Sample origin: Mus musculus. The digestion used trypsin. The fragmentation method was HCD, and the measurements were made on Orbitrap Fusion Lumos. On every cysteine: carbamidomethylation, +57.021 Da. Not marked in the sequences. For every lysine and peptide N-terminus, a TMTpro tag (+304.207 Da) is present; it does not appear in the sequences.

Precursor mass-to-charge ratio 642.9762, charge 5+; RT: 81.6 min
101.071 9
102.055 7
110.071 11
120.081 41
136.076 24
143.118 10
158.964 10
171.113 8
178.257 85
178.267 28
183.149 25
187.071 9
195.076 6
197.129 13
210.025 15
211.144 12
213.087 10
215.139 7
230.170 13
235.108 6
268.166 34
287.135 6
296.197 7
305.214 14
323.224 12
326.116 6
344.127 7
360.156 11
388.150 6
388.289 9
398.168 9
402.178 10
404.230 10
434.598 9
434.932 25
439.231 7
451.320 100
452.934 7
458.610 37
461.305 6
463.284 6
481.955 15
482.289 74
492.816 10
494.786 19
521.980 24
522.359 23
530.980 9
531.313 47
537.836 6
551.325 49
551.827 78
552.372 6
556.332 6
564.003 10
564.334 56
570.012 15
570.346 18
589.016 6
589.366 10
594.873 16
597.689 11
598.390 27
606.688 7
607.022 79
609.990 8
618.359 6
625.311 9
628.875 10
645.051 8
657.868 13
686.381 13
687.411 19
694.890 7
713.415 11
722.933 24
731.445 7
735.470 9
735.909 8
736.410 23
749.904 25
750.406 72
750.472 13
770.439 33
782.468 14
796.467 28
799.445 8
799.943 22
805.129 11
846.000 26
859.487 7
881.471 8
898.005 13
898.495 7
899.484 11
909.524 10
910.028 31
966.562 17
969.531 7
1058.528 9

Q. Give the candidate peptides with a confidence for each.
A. SKLNHNAAFVQIPIGLEGDFK [high]

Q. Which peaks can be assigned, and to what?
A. 451.320 is y1; 598.390 is y2; 713.415 is y3; 770.439 is y4; 899.484 is y5; 594.873 is b5(2+); 434.932 is b6(3+); 687.411 is b7(2+); 458.610 is b7(3+); 722.933 is b8(2+); 482.289 is b8(3+); 796.467 is b9(2+); 531.313 is b9(3+); 846.000 is b10(2+); 564.334 is b10(3+); 910.028 is b11(2+); 607.022 is b11(3+); 966.562 is b12(2+); 881.471 is y5-H2O; 268.166 is internal PIG; 101.071 is imm. Q; 102.055 is imm. E; 110.071 is imm. H; 120.081 is imm. F; 305.214 is whole tag

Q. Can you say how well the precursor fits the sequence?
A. Against the calculated m/z of 642.9749, the error is +2.0 ppm.

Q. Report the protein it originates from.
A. Elongation factor G, mitochondrial (Gfm1, Q8K0D5), residues 193 to 213.

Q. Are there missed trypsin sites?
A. 1 altogether: after K2.

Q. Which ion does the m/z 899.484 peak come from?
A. The ion y5 gives the peak at m/z 899.484; it corresponds to the last 5 residues (EGDFK), charge 1+.